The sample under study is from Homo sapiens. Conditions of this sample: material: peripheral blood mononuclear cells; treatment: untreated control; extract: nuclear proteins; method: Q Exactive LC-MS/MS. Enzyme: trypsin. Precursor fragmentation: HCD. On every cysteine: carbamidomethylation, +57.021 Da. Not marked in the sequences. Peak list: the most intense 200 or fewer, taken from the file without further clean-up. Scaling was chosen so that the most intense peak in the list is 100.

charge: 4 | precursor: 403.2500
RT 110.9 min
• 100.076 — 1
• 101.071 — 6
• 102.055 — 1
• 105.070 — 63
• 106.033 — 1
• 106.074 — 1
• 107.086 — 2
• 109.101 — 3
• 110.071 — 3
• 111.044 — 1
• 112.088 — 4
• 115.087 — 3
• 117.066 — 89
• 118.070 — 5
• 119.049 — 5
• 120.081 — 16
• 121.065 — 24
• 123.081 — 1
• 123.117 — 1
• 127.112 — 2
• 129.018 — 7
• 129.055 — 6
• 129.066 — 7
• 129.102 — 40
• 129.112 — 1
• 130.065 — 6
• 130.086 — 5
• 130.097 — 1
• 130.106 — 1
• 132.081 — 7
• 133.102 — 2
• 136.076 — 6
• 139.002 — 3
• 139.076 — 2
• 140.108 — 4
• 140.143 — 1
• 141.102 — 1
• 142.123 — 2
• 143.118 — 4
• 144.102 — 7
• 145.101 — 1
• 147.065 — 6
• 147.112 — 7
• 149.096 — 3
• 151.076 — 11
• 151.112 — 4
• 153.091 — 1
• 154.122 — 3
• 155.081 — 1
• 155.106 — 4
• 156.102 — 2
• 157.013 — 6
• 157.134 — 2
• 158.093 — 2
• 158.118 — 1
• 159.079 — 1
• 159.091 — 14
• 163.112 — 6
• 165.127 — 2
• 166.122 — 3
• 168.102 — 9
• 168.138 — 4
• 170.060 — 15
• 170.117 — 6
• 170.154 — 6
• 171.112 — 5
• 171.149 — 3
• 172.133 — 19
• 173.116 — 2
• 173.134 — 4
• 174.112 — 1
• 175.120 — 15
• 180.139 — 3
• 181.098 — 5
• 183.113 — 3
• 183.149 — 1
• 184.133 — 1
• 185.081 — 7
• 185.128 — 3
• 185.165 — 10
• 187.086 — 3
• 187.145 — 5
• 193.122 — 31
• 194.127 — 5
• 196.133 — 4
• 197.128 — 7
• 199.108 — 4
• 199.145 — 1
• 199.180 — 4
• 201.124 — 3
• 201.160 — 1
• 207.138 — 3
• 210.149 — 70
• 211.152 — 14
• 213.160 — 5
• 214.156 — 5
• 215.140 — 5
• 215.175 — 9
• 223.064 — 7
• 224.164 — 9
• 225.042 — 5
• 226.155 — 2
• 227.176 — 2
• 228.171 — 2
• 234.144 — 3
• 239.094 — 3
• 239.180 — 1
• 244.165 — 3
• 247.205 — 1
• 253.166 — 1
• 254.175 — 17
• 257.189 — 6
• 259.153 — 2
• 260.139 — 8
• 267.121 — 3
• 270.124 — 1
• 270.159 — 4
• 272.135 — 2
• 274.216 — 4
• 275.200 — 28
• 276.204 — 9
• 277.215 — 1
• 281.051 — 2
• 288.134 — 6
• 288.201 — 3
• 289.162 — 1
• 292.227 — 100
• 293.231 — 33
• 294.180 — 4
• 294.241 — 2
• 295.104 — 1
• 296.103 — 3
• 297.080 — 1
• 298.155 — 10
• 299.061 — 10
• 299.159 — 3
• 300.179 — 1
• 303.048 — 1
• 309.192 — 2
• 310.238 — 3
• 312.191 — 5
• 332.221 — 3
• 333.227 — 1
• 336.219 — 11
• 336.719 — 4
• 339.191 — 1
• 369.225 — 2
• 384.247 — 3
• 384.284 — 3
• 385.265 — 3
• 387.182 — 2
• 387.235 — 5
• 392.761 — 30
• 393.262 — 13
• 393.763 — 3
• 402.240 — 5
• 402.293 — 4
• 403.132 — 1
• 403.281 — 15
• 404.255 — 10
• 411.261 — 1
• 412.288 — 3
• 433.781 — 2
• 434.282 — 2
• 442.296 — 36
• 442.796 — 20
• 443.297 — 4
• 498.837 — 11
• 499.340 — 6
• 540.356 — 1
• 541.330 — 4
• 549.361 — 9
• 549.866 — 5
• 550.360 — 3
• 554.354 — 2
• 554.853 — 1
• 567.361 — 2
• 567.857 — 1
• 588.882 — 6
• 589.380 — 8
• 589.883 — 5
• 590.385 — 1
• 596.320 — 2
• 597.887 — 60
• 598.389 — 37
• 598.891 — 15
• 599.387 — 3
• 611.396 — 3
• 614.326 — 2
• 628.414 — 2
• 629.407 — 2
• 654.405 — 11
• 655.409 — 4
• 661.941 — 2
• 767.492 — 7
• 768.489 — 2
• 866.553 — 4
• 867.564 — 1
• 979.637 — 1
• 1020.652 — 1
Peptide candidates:
1. TWKPTLVILRINR | 90%
Mods: none
Formula: C75H128N22O17
Theoretical neutral mass: 1608.9828 Da
Protein match: Actin-related protein 2/3 complex subunit 1B (ARPC1B, O15143)
Position in protein: 85-97
Species: Homo sapiens
Measured neutral mass: 1608.971 Da
Assignments:
112.088 → immonium R-NH3
129.112 → immonium R
158.093 → y1-NH3
159.091 → immonium W
175.120 → y1
260.139 → a2
270.124 → b2-H2O
272.135 → y2-NH3
288.134 → b2
289.162 → y2
294.180 → internal PTL-H2O
312.191 → internal PTL
336.219 → y5++
336.719 → y5++ 13C
384.247 → y6-NH3++
392.761 → y6++
393.262 → y6++ 13C
393.763 → y6++ 13C2
411.261 → internal PTLV
433.781 → y7-NH3++
442.296 → y7++
442.796 → y7++ 13C
443.297 → y7++ 13C2
498.837 → y8++
499.340 → y8++ 13C
540.356 → y9-H2O++
549.361 → y9++
549.866 → y9++ 13C
588.882 → y10-H2O++
589.380 → y10-NH3++
589.883 → y10-NH3++ 13C
590.385 → y10-NH3++ 13C2
596.320 → b5-H2O
597.887 → y10++
598.389 → y10++ 13C
598.891 → y10++ 13C2
614.326 → b5
654.405 → y5-NH3
655.409 → y5-NH3 13C
661.941 → y11++
767.492 → y6-NH3
768.489 → y6-NH3 13C
866.553 → y7-NH3
867.564 → y7-NH3 13C
979.637 → y8-NH3